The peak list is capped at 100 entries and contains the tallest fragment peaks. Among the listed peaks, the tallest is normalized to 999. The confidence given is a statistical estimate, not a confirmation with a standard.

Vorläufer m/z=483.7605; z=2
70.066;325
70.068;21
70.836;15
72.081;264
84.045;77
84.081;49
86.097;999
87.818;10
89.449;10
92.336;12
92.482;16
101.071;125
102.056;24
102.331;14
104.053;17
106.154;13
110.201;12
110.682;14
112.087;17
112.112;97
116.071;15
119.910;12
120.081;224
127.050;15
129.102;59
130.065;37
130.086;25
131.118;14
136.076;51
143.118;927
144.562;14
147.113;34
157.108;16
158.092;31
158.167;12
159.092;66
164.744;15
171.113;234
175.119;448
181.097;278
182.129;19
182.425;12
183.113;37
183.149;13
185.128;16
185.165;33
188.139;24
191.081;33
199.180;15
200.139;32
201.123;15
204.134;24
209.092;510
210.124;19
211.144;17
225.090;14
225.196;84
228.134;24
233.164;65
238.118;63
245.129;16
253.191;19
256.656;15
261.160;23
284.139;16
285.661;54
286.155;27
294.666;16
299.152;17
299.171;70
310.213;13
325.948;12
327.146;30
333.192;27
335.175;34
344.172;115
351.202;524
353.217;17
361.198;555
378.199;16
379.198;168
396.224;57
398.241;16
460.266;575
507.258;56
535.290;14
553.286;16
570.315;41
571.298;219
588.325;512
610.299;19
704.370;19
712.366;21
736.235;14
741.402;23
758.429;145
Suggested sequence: [Gln->pyro-Glu]-QPGLQVWR
Estimated confidence: near certain, 99%
Other possibilities: none in contention
Mods: cyclisation to pyroglutamate on the N-terminus
Calculated monoisotopic mass: 965.5083 Da
Precursor mass error: -1.9 ppm
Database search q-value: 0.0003
Precursor neutral mass: 965.506 Da
Peaks accounted for: [(70.07, "Imm-P"), (72.08, "Imm-V"), (84.05, "a1"), (86.10, "Imm-L/I"), (101.07, "Imm-Q"), (112.09, "Imm-R-NH3"), (143.12, "GL-CO internal"), (157.11, "y1-H2O"), (158.09, "y1-NH3"), (159.09, "Imm-W"), (171.11, "GL internal"), (175.12, "y1"), (181.10, "a2"), (191.08, "b2-H2O"), (200.14, "QV-CO internal"), (209.09, "b2"), (228.13, "QV internal"), (238.12, "a3"), (286.16, "y4-NH3++"), (294.67, "y4++"), (299.17, "GLQ internal"), (344.17, "y2-NH3"), (351.20, "a4"), (361.20, "y2"), (379.20, "b4"), (396.22, "PGLQ internal"), (398.24, "GLQV internal"), (460.27, "y3"), (507.26, "b5"), (570.32, "y4-H2O"), (571.30, "y4-NH3"), (588.33, "y4"), (741.40, "y6-NH3"), (758.43, "y6")]

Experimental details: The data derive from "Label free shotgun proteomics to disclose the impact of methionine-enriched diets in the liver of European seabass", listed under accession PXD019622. The sample material stems from Dicentrarchus labrax. Sample conditions: material: liver; time: 85 days of feeding. Proteolysis: trypsin. Instrument used: Q Exactive.